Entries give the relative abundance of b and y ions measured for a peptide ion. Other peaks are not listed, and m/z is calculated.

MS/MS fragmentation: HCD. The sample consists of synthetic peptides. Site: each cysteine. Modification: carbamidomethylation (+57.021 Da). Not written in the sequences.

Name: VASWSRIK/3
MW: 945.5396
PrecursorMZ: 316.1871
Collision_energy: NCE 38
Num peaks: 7
147.113 333 y1
171.113 68 b2
260.197 118 y2
416.298 101 y3
503.330 999 y4
689.409 230 y5
776.441 129 y6

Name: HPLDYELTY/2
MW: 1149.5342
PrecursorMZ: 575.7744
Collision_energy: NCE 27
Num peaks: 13
182.081 999 y1
235.119 164 b2
283.129 862 y2
348.203 16 b3
378.172 34 b6^2+
396.213 23 y3
434.714 26 b7^2+
463.230 64 b4
485.237 208 b8^2+
626.293 126 b5
755.336 731 b6
868.420 934 b7
969.468 368 b8

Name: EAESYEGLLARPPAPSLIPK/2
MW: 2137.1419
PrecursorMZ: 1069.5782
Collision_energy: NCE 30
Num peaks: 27
147.113 81 y1
201.087 46 b2
244.166 999 y2
330.130 43 b3
357.250 68 y3
417.162 20 b4
580.225 24 b5
654.419 49 y6
709.268 31 b6
766.289 29 b7
834.915 20 b16^2+
879.373 36 b8
891.457 36 b17^2+
919.561 125 y9
947.999 20 b18^2+
969.538 17 y18^2+
992.457 27 b9
1063.494 25 b10
1075.662 56 y10
1146.699 102 y11
1219.595 166 b11
1259.783 71 y12
1429.889 66 y14
1484.738 72 b14
1558.932 32 y15
1781.907 23 b17
1894.991 140 b18